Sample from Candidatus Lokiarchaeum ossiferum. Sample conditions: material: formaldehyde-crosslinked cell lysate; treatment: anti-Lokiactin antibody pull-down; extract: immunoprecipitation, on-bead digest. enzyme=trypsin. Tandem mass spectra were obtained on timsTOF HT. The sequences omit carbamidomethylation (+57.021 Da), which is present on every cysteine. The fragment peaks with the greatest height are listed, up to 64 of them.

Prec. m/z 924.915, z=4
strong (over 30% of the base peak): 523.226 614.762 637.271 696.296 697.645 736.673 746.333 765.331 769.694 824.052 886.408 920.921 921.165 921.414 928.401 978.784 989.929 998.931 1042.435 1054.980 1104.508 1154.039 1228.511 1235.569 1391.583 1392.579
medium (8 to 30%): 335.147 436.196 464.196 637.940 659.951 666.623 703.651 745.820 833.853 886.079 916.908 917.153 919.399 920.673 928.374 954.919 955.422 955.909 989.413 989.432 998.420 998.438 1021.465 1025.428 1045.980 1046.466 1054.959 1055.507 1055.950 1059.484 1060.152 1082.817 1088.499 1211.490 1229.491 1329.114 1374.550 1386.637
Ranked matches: no confident match
Measured neutral mass: 3695.631 Da